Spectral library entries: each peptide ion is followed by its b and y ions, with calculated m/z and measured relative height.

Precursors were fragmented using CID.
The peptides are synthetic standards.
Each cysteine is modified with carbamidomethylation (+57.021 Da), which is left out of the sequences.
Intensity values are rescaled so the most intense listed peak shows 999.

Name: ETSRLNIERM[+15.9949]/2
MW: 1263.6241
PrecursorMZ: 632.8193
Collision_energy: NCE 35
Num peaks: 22
231.098 17 b2
294.161 78 b5^2
318.130 5 b3
322.154 113 y2
351.182 36 b6^2
396.208 55 y6^2
451.197 142 y3
472.246 11 b8^2
474.231 89 b4
474.258 89 y7^2
517.774 22 y8^2
550.296 572 b9^2
564.281 50 y4
568.298 999 y9^2
587.315 131 b5
678.324 77 y5
701.358 31 b6
791.408 245 y6
814.442 59 b7
943.484 233 b8
947.509 3 y7
1099.585 142 b9

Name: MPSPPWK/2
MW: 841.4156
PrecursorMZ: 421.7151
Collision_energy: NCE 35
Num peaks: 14
147.113 10 y1
229.101 188 b2
264.152 16 y4^2
307.668 103 y5^2
316.133 62 b3
333.192 9 y2
356.195 889 y6^2
413.185 113 b4
430.245 58 y3
510.238 5 b5
527.298 137 y4
614.330 399 y5
696.317 41 b6
711.382 999 y6

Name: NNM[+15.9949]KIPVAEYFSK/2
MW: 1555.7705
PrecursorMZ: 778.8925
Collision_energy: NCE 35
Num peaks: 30
229.093 15 b2
234.145 11 y2
376.129 50 b3
381.213 27 y3
407.218 7 b7^2
422.216 6 y7^2
504.223 74 b4
507.258 8 b9^2
527.284 9 y9^2
544.277 87 y4
591.332 21 y10^2
617.308 280 b5
662.324 20 b11^2
664.850 50 y11^2
673.319 47 y5
705.840 33 b12^2
714.360 31 b6
721.871 55 y12^2
744.356 97 y6
813.429 43 b7
843.425 38 y7
884.466 25 b8
940.477 999 y8
1013.508 54 b9
1053.562 195 y9
1176.572 14 b10
1181.656 86 y10
1323.640 23 b11
1328.692 10 y11
1410.672 14 b12

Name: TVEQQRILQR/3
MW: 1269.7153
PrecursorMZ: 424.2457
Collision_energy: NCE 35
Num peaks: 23
152.092 1 y2^2
175.119 4 y1
201.123 77 b2
208.634 1 y3^2
265.176 1 y4^2
303.178 5 y2
330.166 5 b3
343.227 11 y5^2
371.696 9 b6^2
407.256 21 y6^2
416.262 10 y3
428.238 1 b7^2
458.225 2 b4
471.286 36 y7^2
484.780 2 b8^2
529.346 5 y4
535.807 999 y8^2
548.809 2 b9^2
585.341 23 y9^2
586.283 15 b5
742.384 1 b6
855.468 1 b7
968.552 1 b8

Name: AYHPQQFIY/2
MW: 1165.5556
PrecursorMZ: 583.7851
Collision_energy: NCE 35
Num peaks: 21
182.081 140 y1
235.108 3 b2
235.113 3 b4^2
295.165 99 y2
299.143 1 b5^2
363.172 5 b6^2
372.167 23 b3
436.706 261 b7^2
442.234 26 y3
469.219 5 b4
493.248 999 b8^2
548.267 4 y8^2
570.292 19 y4
597.278 19 b5
698.351 2 y5
725.337 79 b6
795.404 22 y6
872.405 349 b7
932.462 2 y7
985.489 617 b8
1095.526 1 y8

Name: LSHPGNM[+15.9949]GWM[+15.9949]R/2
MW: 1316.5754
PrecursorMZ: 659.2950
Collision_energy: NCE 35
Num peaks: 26
201.123 2 b2
303.653 3 b6^2
322.154 8 y2
338.182 285 b3
377.171 3 b7^2
413.670 2 y6^2
435.235 7 b4
442.181 4 y7^2
490.707 332 y8^2
492.257 19 b5
508.234 8 y3
559.237 419 y9^2
565.255 39 y4
572.239 14 b10^2
602.753 69 y10^2
606.299 50 b6
712.291 21 y5
753.335 30 b7
810.356 6 b8
826.333 29 y6
883.355 102 y7
980.408 999 y8
996.436 17 b9
1117.467 8 y9
1143.471 29 b10
1204.499 1 y10

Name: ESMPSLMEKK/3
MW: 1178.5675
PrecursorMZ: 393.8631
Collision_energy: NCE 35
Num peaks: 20
138.108 1 y2^2
147.113 6 y1
202.629 1 y3^2
217.082 1 b2
268.149 9 y4^2
275.208 14 y2
324.691 7 y5^2
348.122 2 b3
368.207 100 y6^2
404.250 1 y3
416.733 999 y7^2
445.175 1 b4
482.254 79 y8^2
517.238 3 b9^2
525.770 5 y9^2
535.291 1 y4
645.291 1 b6
648.375 1 y5
735.407 1 y6
776.332 1 b7

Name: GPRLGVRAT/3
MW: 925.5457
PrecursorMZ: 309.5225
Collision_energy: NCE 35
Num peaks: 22
120.066 432 y1
155.081 48 b2
156.095 60 b3^2
174.106 6 y3^2
191.103 80 y2
212.637 76 b4^2
223.640 102 y4^2
241.148 89 b5^2
252.150 118 y5^2
290.682 950 b6^2
308.692 16 y6^2
347.204 749 y3
368.732 495 b7^2
386.743 734 y7^2
404.251 999 b8^2
424.267 147 b4
435.269 256 y8^2
446.272 354 y4
481.288 108 b5
503.294 270 y5
580.357 51 b6
616.378 3 y6

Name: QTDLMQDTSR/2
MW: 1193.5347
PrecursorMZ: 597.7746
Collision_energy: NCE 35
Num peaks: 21
175.119 9 y1
230.114 24 b2
262.151 62 y2
345.140 19 b3
363.199 147 y3
369.166 16 y6^2
425.708 22 y7^2
458.225 33 b4
478.226 317 y4
483.221 27 y8^2
533.745 21 y9^2
589.265 999 b5
606.284 450 y5
717.324 26 b6
737.325 374 y6
832.351 24 b7
850.409 52 y7
933.398 13 b8
965.436 107 y8
1020.430 3 b9
1066.483 7 y9

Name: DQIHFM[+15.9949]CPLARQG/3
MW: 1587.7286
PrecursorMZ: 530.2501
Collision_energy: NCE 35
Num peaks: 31
204.098 49 y2
216.122 26 y4^2
244.093 186 b2
321.156 576 b5^2
321.190 576 y6^2
357.177 83 b3
360.199 148 y3
394.673 107 b6^2
401.205 288 y7^2
431.236 745 y4
474.689 663 b7^2
474.723 663 y8^2
494.236 319 b4
523.215 147 b8^2
544.320 243 y5
548.257 100 y9^2
579.757 450 b9^2
615.276 239 b10^2
616.787 203 y10^2
641.304 937 b5
641.373 937 y6
673.329 999 y11^2
693.326 114 b11^2
737.358 23 y12^2
757.356 107 b12^2
788.340 159 b6
801.404 115 y7
948.370 234 b7
948.439 234 y8
1045.423 5 b8
1158.507 4 b9